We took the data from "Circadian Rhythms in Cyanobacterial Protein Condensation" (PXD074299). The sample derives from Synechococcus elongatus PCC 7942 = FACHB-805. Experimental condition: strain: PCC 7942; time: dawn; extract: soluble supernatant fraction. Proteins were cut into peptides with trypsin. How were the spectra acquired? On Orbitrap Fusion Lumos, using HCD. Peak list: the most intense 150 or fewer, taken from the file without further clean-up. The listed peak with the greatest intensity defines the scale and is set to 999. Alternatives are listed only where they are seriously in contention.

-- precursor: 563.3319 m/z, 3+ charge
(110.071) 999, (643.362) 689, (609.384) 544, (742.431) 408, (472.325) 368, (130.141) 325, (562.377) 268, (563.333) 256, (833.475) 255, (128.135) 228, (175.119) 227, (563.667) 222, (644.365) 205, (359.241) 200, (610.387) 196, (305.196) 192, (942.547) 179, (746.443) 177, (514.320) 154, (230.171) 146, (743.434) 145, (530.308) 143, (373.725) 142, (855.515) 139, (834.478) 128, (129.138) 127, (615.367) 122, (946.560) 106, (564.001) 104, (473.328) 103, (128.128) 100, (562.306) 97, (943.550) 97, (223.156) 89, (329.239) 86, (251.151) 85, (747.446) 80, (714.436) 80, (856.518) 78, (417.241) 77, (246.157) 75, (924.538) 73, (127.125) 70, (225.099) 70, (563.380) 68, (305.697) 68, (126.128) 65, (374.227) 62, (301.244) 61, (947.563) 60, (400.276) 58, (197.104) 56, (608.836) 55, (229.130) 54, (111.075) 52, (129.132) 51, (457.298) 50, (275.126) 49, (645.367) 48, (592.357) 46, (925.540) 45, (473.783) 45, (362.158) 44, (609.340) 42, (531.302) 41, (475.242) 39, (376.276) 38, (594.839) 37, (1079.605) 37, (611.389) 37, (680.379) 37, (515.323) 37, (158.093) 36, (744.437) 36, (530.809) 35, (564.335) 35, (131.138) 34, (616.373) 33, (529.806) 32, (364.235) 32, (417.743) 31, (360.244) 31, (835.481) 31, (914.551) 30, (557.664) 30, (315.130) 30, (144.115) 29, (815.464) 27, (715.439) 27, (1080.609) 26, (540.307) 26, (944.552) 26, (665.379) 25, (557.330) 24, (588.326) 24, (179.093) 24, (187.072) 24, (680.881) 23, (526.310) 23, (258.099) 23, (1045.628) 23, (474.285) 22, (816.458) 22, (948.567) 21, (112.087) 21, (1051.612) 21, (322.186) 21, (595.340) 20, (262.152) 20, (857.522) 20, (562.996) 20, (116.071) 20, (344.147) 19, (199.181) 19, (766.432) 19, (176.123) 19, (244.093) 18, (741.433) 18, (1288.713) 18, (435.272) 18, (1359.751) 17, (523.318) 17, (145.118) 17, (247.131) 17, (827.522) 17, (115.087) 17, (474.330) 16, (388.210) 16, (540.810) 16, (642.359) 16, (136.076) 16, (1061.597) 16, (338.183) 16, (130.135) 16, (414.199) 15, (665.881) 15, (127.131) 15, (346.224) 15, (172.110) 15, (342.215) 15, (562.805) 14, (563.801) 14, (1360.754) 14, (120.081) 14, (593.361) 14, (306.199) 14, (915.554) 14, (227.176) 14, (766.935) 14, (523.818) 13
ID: (tmt)-VAGGEVLSHHIIAR
Est. probability: 99%
Other candidates: nothing close
Modified residues: a TMT 6/10/11-plex tag on the N-terminus
Molecular formula: C72[13C]4H127N22[15N]O20
Explained intensity: 90%
Backbone bonds with an ion: 13 of 13
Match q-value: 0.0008
Protein: Carboxysome shell protein CcmK2 (ccmK2, Q03511)
Position in protein: 67-80
Precursor neutral mass: 1686.974 Da
Order taken from the database: none
Labelled peaks:
immonium H 110.071
immonium H isotope 111.075
immonium R-NH3 112.087
reporter 126.128
reporter 127.125
reporter 127.131
reporter 128.128
reporter 128.135
reporter 129.132
reporter 129.138
reporter 130.135
reporter 130.141
reporter 131.138
y1-NH3 158.093
y1 175.119
y1 isotope 176.123
GE internal 187.072
SH-CO internal 197.104
II-CO internal 199.181
HI-CO internal 223.156
SH internal 225.099
II internal 227.176
y2-NH3 229.130
tag ion 230.171
GGE internal 244.093
y2 246.157
HH-CO internal 247.131
HI internal 251.151
HH internal 275.126
a1 301.244
y5 2+ 305.196
y5 2+ isotope 305.697
y5 2+ 2nd isotope 306.199
AGGE internal 315.130
b1 329.239
LSH internal 338.183
y3-NH3 342.215
SHH-H2O internal 344.147
y3 359.241
y3 isotope 360.244
SHH internal 362.158
HII internal 364.235
y6 2+ 373.725
y6 2+ isotope 374.227
HHI internal 388.210
b2 400.276
y7 2+ 417.241
y7 2+ isotope 417.743
HIIA internal 435.272
b3 457.298
y4 472.325
y4 isotope 473.328
y8 2+ 473.783
y8 2+ isotope 474.285
y4 2nd isotope 474.330
LSHH internal 475.242
b4 514.320
b4 isotope 515.323
y9 2+ 523.318
y9 2+ isotope 523.818
b9-H2O 2+ 531.302
b9 2+ 540.307
b9 2+ isotope 540.810
prec-H2O 3+ 557.330
prec-H2O 3+ isotope 557.664
prec 3+ 563.333
prec 3+ isotope 563.667
prec 3+ 2nd isotope 564.001
prec 3+ 3rd isotope 564.335
y5-NH3 592.357
y5-NH3 isotope 593.361
b10 2+ 608.836
b10 2+ isotope 609.340
y5 609.384
y5 isotope 610.387
y5 2nd isotope 611.389
a5 615.367
a5 isotope 616.373
b5 643.362
b5 isotope 644.365
b5 2nd isotope 645.367
b11 2+ 665.379
b11 2+ isotope 665.881
y13 2+ 680.379
y13 2+ isotope 680.881
a6 714.436
a6 isotope 715.439
b6 742.431
b6 isotope 743.434
b6 2nd isotope 744.437
y6 746.443
y6 isotope 747.446
y7-H2O 815.464
y7-H2O isotope 816.458
a7 827.522
y7 833.475
y7 isotope 834.478
y7 2nd isotope 835.481
b7 855.515
b7 isotope 856.518
b7 2nd isotope 857.522
a8 914.551
a8 isotope 915.554
b8-H2O 924.538
b8-H2O isotope 925.540
b8 942.547
b8 isotope 943.550
b8 2nd isotope 944.552
y8 946.560
y8 isotope 947.563
y8 2nd isotope 948.567
y9 1045.628
a9 1051.612
b9-H2O 1061.597
b9 1079.605
b9 isotope 1080.609
y12 1288.713
y13 1359.751
y13 isotope 1360.754